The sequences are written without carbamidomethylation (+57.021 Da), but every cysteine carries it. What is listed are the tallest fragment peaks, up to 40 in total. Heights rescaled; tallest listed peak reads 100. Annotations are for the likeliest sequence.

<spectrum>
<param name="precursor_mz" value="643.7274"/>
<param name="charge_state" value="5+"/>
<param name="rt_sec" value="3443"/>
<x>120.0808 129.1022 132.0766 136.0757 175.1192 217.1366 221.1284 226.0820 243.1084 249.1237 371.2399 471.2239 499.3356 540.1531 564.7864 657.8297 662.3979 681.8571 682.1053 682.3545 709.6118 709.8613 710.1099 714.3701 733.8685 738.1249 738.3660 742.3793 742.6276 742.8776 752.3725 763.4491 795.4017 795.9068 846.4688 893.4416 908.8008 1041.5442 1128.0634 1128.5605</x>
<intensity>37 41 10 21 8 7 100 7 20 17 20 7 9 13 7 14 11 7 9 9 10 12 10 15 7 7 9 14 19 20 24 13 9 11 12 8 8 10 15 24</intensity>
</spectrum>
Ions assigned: 175.1192 y1 +R | 371.2399 y3 +PV | 499.3356 y4 +K | 662.3979 y5 +Y | 763.4491 y6 +T | 657.8297 y11 2+ | 714.3701 y12 2+ +L | 795.9068 y13 2+ +Y | 1128.0634 y19 2+ | 752.3725 y19 3+ | 908.8008 y23 3+ | 249.1237 b2 +TF | 221.1284 a2 | 243.1084 int. NQ | 471.2239 int. NQVE | 120.0808 F immonium | 136.0757 Y immonium | 1128.5605 y19 2+ iso1
Match: TFNQVEIKPEMIGHYLGEFSMTYKPVR
Est. probability: 0.90
Modifications: none | Calculated mass: 3213.5991 Da | Precursor error: +0.5 ppm | Precursor neutral mass: 3213.601 Da | Order not fixed by the main ion series: T1-F2, N3-Q4, V5-K8, P9-H14, G17-M21, P25-V26

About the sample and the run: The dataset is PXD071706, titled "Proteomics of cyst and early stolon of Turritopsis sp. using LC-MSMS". Conditions of this sample: organism: Turritopsis sp; material: cyst; treatment: mechanical injury. Digestion: trypsin. Fragment spectra were generated by HCD and measured on LTQ Orbitrap.